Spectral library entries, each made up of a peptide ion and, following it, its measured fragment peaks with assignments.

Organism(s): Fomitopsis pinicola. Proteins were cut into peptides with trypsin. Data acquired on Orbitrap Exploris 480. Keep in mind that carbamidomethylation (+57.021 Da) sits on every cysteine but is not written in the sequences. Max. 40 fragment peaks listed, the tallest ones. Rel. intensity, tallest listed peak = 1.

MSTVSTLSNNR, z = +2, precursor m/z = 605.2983
m/z 129.103 intensiteit 0.06, m/z 140.853 intensiteit 0.05, m/z 147.113 intensiteit 0.05, m/z 173.129 intensiteit 0.10, m/z 174.598 intensiteit 0.06,
m/z 175.119 intensiteit 0.11 y1, m/z 191.086 intensiteit 0.08 a2, m/z 226.551 intensiteit 1.00, m/z 270.145 intensiteit 0.06, m/z 280.414 intensiteit 0.05,
m/z 302.116 intensiteit 0.14 b3-H2O, m/z 308.867 intensiteit 0.06, m/z 320.547 intensiteit 0.06, m/z 368.136 intensiteit 0.05, m/z 490.238 intensiteit 0.11 y4,
m/z 583.795 intensiteit 0.15, m/z 603.317 intensiteit 0.06 y5, m/z 696.235 intensiteit 0.06, m/z 704.377 intensiteit 0.10 y6, m/z 705.363 intensiteit 0.07,
m/z 755.380 intensiteit 0.06, m/z 791.393 intensiteit 0.48 y7, m/z 890.482 intensiteit 0.09 y8, m/z 991.526 intensiteit 0.10 y9, m/z 1047.880 intensiteit 0.06,
m/z 1078.519 intensiteit 0.07
P(correct): 99%

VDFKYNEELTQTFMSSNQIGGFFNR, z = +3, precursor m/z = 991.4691
m/z 120.081 intensiteit 0.11 imm(F), m/z 129.102 intensiteit 0.05, m/z 225.802 intensiteit 0.04, m/z 226.541 intensiteit 1.00, m/z 226.573 intensiteit 0.19,
m/z 254.748 intensiteit 0.04, m/z 313.149 intensiteit 0.04, m/z 332.553 intensiteit 0.04, m/z 640.316 intensiteit 0.06 y5, m/z 653.334 intensiteit 0.04 b5,
m/z 697.335 intensiteit 0.25 y6, m/z 793.430 intensiteit 0.08, m/z 810.423 intensiteit 0.12 y7, m/z 864.837 intensiteit 0.04, m/z 865.442 intensiteit 0.04,
m/z 981.910 intensiteit 0.04, m/z 1025.458 intensiteit 0.07 b8, m/z 1052.535 intensiteit 0.08 y9, m/z 1060.359 intensiteit 0.04, m/z 1121.530 intensiteit 0.05 b9-NH3,
m/z 1138.557 intensiteit 0.10 b9, m/z 1139.557 intensiteit 0.17 y10, m/z 1140.600 intensiteit 0.05, m/z 1226.592 intensiteit 0.16 y11, m/z 1227.575 intensiteit 0.10,
m/z 1239.566 intensiteit 0.06 b10, m/z 1357.631 intensiteit 0.09 y12, m/z 1358.636 intensiteit 0.09 y12 M+1, m/z 1505.726 intensiteit 0.06, m/z 1605.747 intensiteit 0.05 y14,
m/z 2494.080 intensiteit 0.05
P(correct): 99%

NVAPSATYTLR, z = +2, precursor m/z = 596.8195
m/z 120.081 intensiteit 0.10, m/z 129.102 intensiteit 0.13, m/z 131.954 intensiteit 0.06, m/z 136.077 intensiteit 0.07 imm(Y), m/z 141.103 intensiteit 0.09 AP-CO internal,
m/z 143.119 intensiteit 0.07, m/z 159.092 intensiteit 0.07, m/z 169.098 intensiteit 0.11 AP internal, m/z 174.673 intensiteit 0.07, m/z 175.119 intensiteit 0.13 y1,
m/z 186.124 intensiteit 0.49 a2, m/z 200.880 intensiteit 0.07, m/z 214.119 intensiteit 0.35 b2, m/z 226.557 intensiteit 1.00, m/z 235.473 intensiteit 0.06,
m/z 285.156 intensiteit 0.14 b3, m/z 331.470 intensiteit 0.07, m/z 353.473 intensiteit 0.07, m/z 356.073 intensiteit 0.07, m/z 357.069 intensiteit 0.11,
m/z 454.746 intensiteit 0.14 y8²⁺, m/z 653.361 intensiteit 0.07 y5, m/z 724.402 intensiteit 0.11 y6, m/z 811.433 intensiteit 0.16 y7, m/z 812.448 intensiteit 0.09,
m/z 908.481 intensiteit 0.70 y8, m/z 979.521 intensiteit 0.32 y9
P(correct): 99%

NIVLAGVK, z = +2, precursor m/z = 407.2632
m/z 120.080 intensiteit 0.11, m/z 129.102 intensiteit 0.34 y1-H2O, m/z 130.086 intensiteit 0.19 y1-NH3, m/z 147.112 intensiteit 0.30 y1, m/z 155.118 intensiteit 0.13,
m/z 157.134 intensiteit 0.14, m/z 171.113 intensiteit 0.16, m/z 173.128 intensiteit 0.10, m/z 175.119 intensiteit 0.29, m/z 183.113 intensiteit 0.22,
m/z 183.149 intensiteit 0.13, m/z 199.108 intensiteit 0.19, m/z 200.139 intensiteit 1.00 a2, m/z 215.139 intensiteit 0.11, m/z 226.118 intensiteit 0.10,
m/z 226.536 intensiteit 0.53, m/z 226.568 intensiteit 0.41, m/z 228.134 intensiteit 0.21 b2, m/z 233.164 intensiteit 0.13, m/z 260.198 intensiteit 0.11,
m/z 286.193 intensiteit 0.15, m/z 294.182 intensiteit 0.19, m/z 303.202 intensiteit 0.13 y3, m/z 312.191 intensiteit 0.16, m/z 313.224 intensiteit 0.11,
m/z 341.218 intensiteit 0.11 VLAG internal, m/z 350.702 intensiteit 0.28, m/z 374.242 intensiteit 0.20 y4, m/z 458.307 intensiteit 0.15, m/z 460.250 intensiteit 0.17,
m/z 487.322 intensiteit 0.37 y5, m/z 501.313 intensiteit 0.21, m/z 502.301 intensiteit 0.24, m/z 571.382 intensiteit 0.40, m/z 586.394 intensiteit 0.53 y6,
m/z 603.346 intensiteit 0.36, m/z 614.397 intensiteit 0.12, m/z 630.355 intensiteit 0.26, m/z 700.396 intensiteit 0.23, m/z 701.398 intensiteit 0.38
P(correct): 99%